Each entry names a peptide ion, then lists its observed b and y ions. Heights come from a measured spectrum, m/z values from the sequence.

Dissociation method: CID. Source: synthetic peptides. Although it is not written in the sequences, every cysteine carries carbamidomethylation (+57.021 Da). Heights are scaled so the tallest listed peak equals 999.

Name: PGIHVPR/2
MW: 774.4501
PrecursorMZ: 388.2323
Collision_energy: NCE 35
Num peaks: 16
155.081 300 b2
175.119 73 y1
203.116 15 b4²⁺
252.650 153 b5²⁺
254.653 491 y4²⁺
268.166 230 b3
272.172 573 y2
311.195 289 y5²⁺
339.706 819 y6²⁺
371.240 983 y3
405.224 258 b4
504.293 359 b5
508.299 999 y4
601.346 40 b6
621.383 93 y5
678.405 142 y6

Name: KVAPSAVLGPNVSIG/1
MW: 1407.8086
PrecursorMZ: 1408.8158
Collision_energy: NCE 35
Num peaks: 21
396.261 1 b4
483.293 11 b5
489.267 4 y5
554.330 30 b6
586.320 59 y6
643.341 77 y7
653.398 213 b7
756.425 142 y8
766.482 498 b8
823.504 285 b9
855.493 49 y9
920.556 28 b10
926.531 19 y10
1013.563 5 y11
1034.599 133 b11
1110.615 419 y12
1133.668 746 b12
1181.652 193 y13
1220.700 295 b13
1280.721 34 y14
1333.784 999 b14

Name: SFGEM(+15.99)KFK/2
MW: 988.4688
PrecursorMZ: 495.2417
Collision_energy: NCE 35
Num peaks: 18
147.113 19 y1
235.108 202 b2
285.159 13 y4²⁺
292.129 46 b3
294.181 85 y2
349.681 4 y5²⁺
378.191 450 y6²⁺
421.172 46 b4
422.189 42 b7²⁺
422.276 42 y3
451.726 245 y7²⁺
568.207 17 b5
569.312 159 y4
696.302 57 b6
698.354 65 y5
755.376 999 y6
843.371 167 b7
902.444 3 y7

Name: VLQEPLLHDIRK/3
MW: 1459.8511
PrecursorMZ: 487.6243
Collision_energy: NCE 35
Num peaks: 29
147.113 1 y1
152.111 1 y2²⁺
208.653 1 y3²⁺
213.160 99 b2
266.166 1 y4²⁺
303.214 1 y2
334.696 3 y5²⁺
341.218 24 b3
391.238 3 y6²⁺
416.298 17 y3
447.780 2 y7²⁺
465.774 3 b8²⁺
470.261 15 b4
496.306 54 y8²⁺
523.287 3 b9²⁺
531.325 6 y4
560.827 170 y9²⁺
579.830 1 b10²⁺
624.857 999 y10²⁺
657.880 1 b11²⁺
668.384 5 y5
680.398 1 b6
681.399 109 y11²⁺
781.468 2 y6
793.482 1 b7
894.552 1 y7
991.605 4 y8
1045.568 1 b9
1120.647 1 y9

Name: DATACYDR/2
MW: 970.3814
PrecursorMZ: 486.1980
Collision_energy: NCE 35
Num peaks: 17
175.119 213 y1
187.071 310 b2
288.119 281 b3
290.146 88 y2
307.124 28 y4²⁺
342.642 134 y5²⁺
359.156 192 b4
393.166 972 y6²⁺
428.685 173 y7²⁺
453.209 545 y3
519.187 130 b5
613.240 999 y4
682.250 66 b6
684.277 755 y5
785.325 495 y6
797.277 129 b7
856.362 32 y7

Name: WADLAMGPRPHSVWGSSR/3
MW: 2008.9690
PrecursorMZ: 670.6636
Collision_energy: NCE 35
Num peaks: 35
258.124 35 b2
262.151 4 y2
296.646 4 y5²⁺
349.183 3 y3
373.151 75 b3
406.204 25 y4
458.225 66 y8²⁺
486.235 34 b4
499.747 15 b9²⁺
506.752 18 y9²⁺
548.274 35 b10²⁺
557.272 114 b5
584.802 41 y10²⁺
592.284 112 y5
633.329 143 y11²⁺
661.839 464 y12²⁺
688.312 52 b6
691.352 35 y6
709.854 32 b13²⁺
727.359 392 y13²⁺
745.334 34 b7
762.878 562 y14²⁺
778.384 70 y7
802.893 20 b14²⁺
831.404 10 b15²⁺
874.920 12 b16²⁺
876.934 999 y16²⁺
915.443 6 y8
918.436 23 b17²⁺
998.488 21 b9
1012.496 18 y9
1095.540 7 b10
1168.597 1 y10
1232.599 17 b11
1322.671 1 y12

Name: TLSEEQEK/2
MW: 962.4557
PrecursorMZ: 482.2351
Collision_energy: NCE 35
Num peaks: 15
147.113 28 y1
215.139 236 b2
267.132 15 y4²⁺
276.155 34 y2
302.171 25 b3
375.169 33 y6²⁺
404.214 288 y3
431.214 31 b4
431.711 38 y7²⁺
533.257 53 y4
662.299 68 y5
688.315 43 b6
749.331 999 y6
817.357 16 b7
862.415 10 y7